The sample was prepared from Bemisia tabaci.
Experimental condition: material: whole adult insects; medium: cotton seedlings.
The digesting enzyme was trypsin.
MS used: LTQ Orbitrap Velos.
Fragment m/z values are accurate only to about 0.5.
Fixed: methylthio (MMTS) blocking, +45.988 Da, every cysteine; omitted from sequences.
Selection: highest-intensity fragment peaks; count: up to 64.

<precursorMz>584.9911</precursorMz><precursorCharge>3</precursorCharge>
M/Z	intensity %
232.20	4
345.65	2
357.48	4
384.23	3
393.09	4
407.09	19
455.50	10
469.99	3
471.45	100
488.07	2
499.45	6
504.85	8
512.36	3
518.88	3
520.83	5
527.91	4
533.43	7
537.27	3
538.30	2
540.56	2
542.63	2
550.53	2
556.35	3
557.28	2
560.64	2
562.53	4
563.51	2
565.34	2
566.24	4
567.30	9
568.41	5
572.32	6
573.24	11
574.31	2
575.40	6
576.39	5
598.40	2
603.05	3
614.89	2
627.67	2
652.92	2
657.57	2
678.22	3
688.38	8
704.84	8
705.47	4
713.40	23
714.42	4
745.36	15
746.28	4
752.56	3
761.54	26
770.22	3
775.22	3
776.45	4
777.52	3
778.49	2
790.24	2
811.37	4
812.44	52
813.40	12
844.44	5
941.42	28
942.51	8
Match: RTGAIVDVPVGDDILGR (99%)
Calculated monoisotopic mass: 1751.9530 Da | Mass error: -0.9 ppm | Intensity explained: 72% | Cleavages seen: 9 of 16 | Protein: ATP synthase subunit alpha (BEMITA_LOCUS592, A0A9N9ZZH8) | Species: Bemisia tabaci | Order not shown by the fragments: R1-V6, D13-I14, G16-R17
Peak identities:
232.20,y2
407.09,b8^2+
455.50,b9^2+
471.45,y9^2+
504.85,b10^2+
520.83,y10^2+
533.43,b11^2+
573.24,y5
574.31,y5 M+1
598.40,b6
688.38,y6
704.84,b14^2+
713.40,b7
714.42,b7 M+1
745.36,y7
746.28,y7 M+1
761.54,b15^2+
812.44,b8
813.40,b8 M+1
844.44,y8
941.42,y9
942.51,y9 M+1